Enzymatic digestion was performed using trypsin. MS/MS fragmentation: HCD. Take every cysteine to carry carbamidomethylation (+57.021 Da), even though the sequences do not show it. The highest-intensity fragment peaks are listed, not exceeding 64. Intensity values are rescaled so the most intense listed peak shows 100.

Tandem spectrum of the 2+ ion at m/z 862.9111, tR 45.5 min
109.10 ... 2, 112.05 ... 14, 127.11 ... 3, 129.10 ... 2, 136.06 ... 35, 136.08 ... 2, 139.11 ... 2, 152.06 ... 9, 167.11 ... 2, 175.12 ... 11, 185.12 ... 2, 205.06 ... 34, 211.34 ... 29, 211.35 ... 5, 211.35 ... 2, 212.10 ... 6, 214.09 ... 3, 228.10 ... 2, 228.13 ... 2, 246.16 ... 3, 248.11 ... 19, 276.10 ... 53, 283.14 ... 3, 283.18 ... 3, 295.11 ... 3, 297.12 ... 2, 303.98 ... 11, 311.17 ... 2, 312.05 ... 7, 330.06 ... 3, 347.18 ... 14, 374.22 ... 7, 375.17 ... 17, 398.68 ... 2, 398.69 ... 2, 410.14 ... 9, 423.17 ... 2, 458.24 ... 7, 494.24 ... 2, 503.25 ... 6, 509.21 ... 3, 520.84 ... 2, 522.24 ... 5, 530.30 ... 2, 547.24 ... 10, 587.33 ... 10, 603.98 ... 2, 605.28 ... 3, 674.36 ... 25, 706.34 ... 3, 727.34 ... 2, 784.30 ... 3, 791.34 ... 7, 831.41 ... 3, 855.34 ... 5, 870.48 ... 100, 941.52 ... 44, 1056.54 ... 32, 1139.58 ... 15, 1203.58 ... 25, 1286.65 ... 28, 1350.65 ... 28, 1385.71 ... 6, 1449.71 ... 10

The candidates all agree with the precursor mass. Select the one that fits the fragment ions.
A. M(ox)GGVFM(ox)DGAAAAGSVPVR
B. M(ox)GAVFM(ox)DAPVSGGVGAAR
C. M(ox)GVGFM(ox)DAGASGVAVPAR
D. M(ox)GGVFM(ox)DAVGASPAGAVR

Choose B, M(ox)GAVFM(ox)DAPVSGGVGAAR. Counting the matched b and y ions gives 2 for A, 18 for B, 3 for C and 2 for D.

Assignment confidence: 99%
Annotated peaks: 175.12: y1 | 205.06: b2 | 212.10: b3-CH4SO | 228.13: int(GAV) | 246.16: y2 | 248.11: a3 | 276.10: b3 | 295.11: int(FM(ox)) | 311.17: b4-CH4SO | 347.18: a4 | 374.22: y4 | 375.17: b4 | 410.14: int(FM(ox)D) | 458.24: b5-CH4SO | 494.24: a5 | 509.21: int(VFM(ox)D) | 522.24: b5 | 530.30: y6 | 587.33: y7 | 605.28: b6-CH4SO | 674.36: y8 | 784.30: b7 | 791.34: b8-CH4SO | 855.34: b8 | 870.48: y10 | 941.52: y11 | 1056.54: y12 | 1139.58: y13-CH4SO | 1203.58: y13 | 1286.65: y14-CH4SO | 1350.65: y14 | 1385.71: y15-CH4SO | 1449.71: y15